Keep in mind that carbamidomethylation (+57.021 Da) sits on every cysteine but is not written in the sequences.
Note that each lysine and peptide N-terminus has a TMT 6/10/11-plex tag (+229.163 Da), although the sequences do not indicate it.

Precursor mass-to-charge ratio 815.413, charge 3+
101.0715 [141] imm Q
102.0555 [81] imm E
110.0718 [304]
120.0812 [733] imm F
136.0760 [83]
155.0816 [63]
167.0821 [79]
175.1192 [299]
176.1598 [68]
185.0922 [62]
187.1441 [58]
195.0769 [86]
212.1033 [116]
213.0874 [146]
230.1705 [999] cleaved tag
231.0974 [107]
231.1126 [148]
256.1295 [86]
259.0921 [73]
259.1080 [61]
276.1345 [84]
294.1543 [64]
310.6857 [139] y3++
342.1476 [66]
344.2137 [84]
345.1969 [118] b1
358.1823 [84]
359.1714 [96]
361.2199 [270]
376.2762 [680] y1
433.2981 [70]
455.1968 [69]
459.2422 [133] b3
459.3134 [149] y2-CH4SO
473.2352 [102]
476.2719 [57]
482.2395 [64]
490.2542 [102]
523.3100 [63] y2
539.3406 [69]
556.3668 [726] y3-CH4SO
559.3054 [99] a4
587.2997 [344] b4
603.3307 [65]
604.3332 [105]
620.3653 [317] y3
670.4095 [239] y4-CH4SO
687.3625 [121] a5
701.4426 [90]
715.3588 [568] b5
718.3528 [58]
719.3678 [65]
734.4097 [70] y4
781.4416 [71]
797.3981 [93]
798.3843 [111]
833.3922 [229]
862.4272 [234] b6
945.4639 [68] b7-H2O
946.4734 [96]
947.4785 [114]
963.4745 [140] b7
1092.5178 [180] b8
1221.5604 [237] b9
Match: DGGQQFTEEFQTLNPM(+15.99)K, 0.99
Elemental formula: C101[13C]8H168N24[15N]2O35S | Explained intensity: 61% | Bond coverage: 12 of 16 | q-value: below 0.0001 | Protein: Maleylacetoacetate isomerase (Gstz1, Q9WVL0) | Location: 41-57 | Organism: Mus musculus | Order not shown by the fragments: F10-L13

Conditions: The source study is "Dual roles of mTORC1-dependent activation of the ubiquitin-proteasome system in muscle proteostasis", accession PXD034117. Origin (species): Mus musculus. Sample conditions: material: skeletal muscle. Protease used: trypsin. For these measurements the instrument was Q Exactive HF.